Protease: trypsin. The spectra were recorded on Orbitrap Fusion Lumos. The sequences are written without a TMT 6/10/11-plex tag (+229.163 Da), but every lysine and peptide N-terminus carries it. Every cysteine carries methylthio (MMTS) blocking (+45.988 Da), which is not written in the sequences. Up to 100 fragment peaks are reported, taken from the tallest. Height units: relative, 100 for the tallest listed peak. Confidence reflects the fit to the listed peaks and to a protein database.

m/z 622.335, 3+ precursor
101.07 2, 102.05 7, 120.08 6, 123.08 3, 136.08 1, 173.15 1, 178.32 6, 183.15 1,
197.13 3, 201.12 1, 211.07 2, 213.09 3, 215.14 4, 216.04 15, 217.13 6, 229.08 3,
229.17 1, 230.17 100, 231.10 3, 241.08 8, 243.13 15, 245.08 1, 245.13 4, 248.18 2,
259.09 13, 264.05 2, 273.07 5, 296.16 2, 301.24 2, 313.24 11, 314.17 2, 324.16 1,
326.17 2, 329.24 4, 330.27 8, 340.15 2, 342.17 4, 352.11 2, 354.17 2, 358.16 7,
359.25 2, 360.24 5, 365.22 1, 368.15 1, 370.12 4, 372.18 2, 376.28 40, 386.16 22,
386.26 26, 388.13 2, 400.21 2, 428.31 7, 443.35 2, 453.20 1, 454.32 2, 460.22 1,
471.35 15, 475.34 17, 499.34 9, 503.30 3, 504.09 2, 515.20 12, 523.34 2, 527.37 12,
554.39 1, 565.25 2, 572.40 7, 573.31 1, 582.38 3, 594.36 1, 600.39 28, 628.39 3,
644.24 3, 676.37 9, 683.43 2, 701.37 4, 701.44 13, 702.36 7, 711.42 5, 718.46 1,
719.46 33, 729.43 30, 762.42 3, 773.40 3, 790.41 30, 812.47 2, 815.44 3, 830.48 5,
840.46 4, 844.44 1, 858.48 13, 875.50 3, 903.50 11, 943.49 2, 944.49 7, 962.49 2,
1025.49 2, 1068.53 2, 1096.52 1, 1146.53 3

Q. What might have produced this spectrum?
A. VVVCNLY[Phospho]PFVK
Chance of being right: 99%

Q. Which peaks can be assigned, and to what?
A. y1 = 376.28, y2 = 475.34, y4 = 719.46, y4^2 = 360.24, y5 = 962.49, b1 = 329.24, b2 = 428.31, b3 = 527.37, b4 = 676.37, b5 = 790.41, b6 = 903.50, b7 = 1146.53, y1-17 = 359.25, a1 = 301.24, a5 = 762.42, a6 = 875.50, imm(F) = 120.08, imm(Y) = 136.08, imm(Y(ph)) = 216.04, whole tag = 230.17

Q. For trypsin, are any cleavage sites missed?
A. No.